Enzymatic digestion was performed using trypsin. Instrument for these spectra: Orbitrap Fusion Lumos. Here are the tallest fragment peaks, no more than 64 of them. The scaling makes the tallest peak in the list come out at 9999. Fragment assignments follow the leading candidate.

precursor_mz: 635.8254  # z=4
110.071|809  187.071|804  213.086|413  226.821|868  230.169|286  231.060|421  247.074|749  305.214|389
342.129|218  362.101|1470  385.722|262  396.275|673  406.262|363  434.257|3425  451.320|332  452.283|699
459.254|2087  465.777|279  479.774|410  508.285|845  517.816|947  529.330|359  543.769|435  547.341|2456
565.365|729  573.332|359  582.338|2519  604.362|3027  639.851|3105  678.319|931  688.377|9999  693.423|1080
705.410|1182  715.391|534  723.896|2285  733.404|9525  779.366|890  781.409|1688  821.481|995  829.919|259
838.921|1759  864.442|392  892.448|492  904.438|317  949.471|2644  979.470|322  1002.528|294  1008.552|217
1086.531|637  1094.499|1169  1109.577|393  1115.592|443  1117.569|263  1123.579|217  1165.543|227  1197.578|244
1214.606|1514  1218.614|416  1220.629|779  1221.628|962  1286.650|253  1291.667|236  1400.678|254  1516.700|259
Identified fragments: 688.38 y9^2 | 733.40 b4 | 434.26 b1 | 639.85 y8^2 | 604.36 b3 | 582.34 y7^2 | 547.34 b2 | 723.90 y10^2 | 459.25 y9^3 | 838.92 y12^2 | 781.41 y11^2 | 362.10 MDD internal | 705.41 a4 | 1094.50 b7 | 517.82 y6^2 | 187.07 GE internal | 247.07 MD internal | 452.28 y5-NH3^2 | 396.28 y4^2 | 715.39 b4-H2O | 231.06 DD internal | 213.09 PD internal | 864.44 b5 | 305.21 tag ion | 406.26 a1 | 573.33 y7-H2O^2 | 529.33 b2-H2O | 979.47 b6 | 904.44 y13^2 | 829.92 y12-H2O^2 | 1165.54 b8 | 342.13 PDE internal
Sequences that fit:
* (tmtpro)-ELGEMDDAPDENEALK(tmtpro)R [99%]
Theoretical neutral mass: 2539.2721 Da
Intensity explained: 73%
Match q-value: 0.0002
Neutral mass: 2539.272 Da
Order taken from the database: N12-E13, A14-R17
Probably mixed in: (tmtpro)-FLQQHGITPNYER (3+, m/z 636.34): 565.37 b2 | 678.32 y5 | 693.42 b3 | 779.37 y6 | 821.48 b4 | 892.45 y7 | 949.47 y8 | 1086.53 y9